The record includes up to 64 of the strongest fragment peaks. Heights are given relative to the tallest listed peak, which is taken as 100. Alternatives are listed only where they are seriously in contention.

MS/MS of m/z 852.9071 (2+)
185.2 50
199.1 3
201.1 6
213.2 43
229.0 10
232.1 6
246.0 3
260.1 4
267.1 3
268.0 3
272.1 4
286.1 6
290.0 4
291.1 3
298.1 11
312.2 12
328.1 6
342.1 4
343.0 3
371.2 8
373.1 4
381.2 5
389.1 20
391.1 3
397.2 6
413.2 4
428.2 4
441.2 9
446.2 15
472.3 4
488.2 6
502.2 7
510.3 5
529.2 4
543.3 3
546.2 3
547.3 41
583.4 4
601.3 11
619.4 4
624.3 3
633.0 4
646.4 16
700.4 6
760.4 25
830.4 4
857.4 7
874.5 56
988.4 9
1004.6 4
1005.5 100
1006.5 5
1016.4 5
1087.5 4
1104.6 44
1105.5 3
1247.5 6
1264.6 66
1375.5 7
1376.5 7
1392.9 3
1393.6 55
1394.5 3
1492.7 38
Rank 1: LVVEC(cam)VMNNVTC(cam)TR(+10), 0.99
Modifications: carbamidomethylation on C5, carbamidomethylation on C12 and a heavy SILAC label on R14
Elemental formula: C62[13C]6H119N17[15N]4O23S3
Error: -2.1 ppm
Cleavages seen: 11 of 13
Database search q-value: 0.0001
From protein: Fatty acid-binding protein 5 (FABP5, Q01469)
Location: 116-129
Protein's organism: Homo sapiens
Precursor neutral mass: 1703.800 Da
Order not fixed by the main ion series: L1-V2, T13-R14
Ion assignments:
185.2 50 y1 or a2
199.1 3 ?
201.1 6 ?
213.2 43 b2
229.0 10 ?
232.1 6 ?
246.0 3 ?
260.1 4 ?
267.1 3 ?
268.0 3 ?
272.1 4 ?
286.1 6 y2
290.0 4 ?
291.1 3 ?
298.1 11 ?
312.2 12 b3
328.1 6 ?
342.1 4 ?
343.0 3 ?
371.2 8 ?
373.1 4 ?
381.2 5 ?
389.1 20 ?
391.1 3 ?
397.2 6 ?
413.2 4 a4
428.2 4 y3-H2O
441.2 9 b4
446.2 15 y3
472.3 4 ?
488.2 6 ?
502.2 7 ?
510.3 5 ?
529.2 4 y4-H2O
543.3 3 ?
546.2 3 ?
547.3 41 y4
583.4 4 b5-H2O
601.3 11 b5
619.4 4 ?
624.3 3 ?
633.0 4 y10++
646.4 16 y5
700.4 6 b6
760.4 25 y6
830.4 4 ?
857.4 7 y7-NH3
874.5 56 y7
988.4 9 y8-NH3
1004.6 4 ?
1005.5 100 y8
1006.5 5 y8 13C
1016.4 5 ?
1087.5 4 y9-NH3
1104.6 44 y9
1105.5 3 y9 13C
1247.5 6 y10-NH3
1264.6 66 y10
1375.5 7 y11-H2O
1376.5 7 y11-NH3
1392.9 3 ?
1393.6 55 y11
1394.5 3 y11 13C
1492.7 38 y12

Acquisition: Source species: Homo sapiens. Sample conditions: strain: HEK293 Flp-In T-REx; material: whole cell lysate; medium: SILAC DMEM high glucose with 10% dialyzed FBS; time: 72 h after siRNA transfection; silac mix: TRABD siRNA versus non-targeting siRNA. Digestion was done with trypsin. MS instrument: Orbitrap Ascend | fragmentation: HCD. Fragments were measured at unit resolution, so match them within 0.5 m/z.